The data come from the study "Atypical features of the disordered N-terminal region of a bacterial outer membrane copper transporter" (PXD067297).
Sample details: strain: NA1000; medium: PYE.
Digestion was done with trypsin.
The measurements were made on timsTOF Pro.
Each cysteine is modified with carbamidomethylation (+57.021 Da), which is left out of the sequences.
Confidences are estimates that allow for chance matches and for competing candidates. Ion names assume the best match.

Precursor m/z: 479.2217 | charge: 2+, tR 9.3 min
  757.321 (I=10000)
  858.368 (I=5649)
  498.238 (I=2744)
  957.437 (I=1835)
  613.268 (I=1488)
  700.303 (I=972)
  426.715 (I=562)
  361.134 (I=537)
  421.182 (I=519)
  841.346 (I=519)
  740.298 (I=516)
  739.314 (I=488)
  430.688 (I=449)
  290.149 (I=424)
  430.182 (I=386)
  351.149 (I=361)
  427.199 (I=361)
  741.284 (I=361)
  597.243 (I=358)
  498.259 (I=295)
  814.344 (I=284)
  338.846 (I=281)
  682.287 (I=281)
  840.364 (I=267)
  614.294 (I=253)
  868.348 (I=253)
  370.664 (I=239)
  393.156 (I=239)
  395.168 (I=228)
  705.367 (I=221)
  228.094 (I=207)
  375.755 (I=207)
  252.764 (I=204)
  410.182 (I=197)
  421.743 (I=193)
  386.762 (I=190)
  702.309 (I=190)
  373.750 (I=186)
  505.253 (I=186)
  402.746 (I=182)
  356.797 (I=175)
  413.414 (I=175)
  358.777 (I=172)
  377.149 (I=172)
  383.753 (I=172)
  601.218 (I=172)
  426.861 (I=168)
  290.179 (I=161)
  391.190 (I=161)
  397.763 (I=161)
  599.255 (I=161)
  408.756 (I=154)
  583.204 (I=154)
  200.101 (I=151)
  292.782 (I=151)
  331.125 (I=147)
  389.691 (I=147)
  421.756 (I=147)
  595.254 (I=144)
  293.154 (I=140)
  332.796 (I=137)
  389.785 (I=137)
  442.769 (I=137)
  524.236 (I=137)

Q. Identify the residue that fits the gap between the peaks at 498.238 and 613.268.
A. The residue mass of aspartate (D) is 115.027, which matches the gap of 115.030.

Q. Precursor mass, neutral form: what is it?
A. By the relation M = (m/z − 1.00728) × 2, M is 956.429 Da.

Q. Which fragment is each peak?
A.
  290.149 y2+
  331.125 internal-GSDA
  361.134 internal-TGSD
  410.182 y3-NH3+
  421.182 y8-NH3++
  427.199 y3+
  498.238 y4+
  595.254 y5-H2O+
  613.268 y5+
  682.287 y6-H2O+
  700.303 y6+
  739.314 y7-H2O+
  740.298 y7-NH3+
  757.321 y7+
  840.364 y8-H2O+
  841.346 y8-NH3+
  858.368 y8+
  957.437 prec+

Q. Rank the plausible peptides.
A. VTGSDAHDR
Certainty: confident
Not ruled out: none found

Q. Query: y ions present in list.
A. y2, y3, y4, y5, y6, y7 and y8.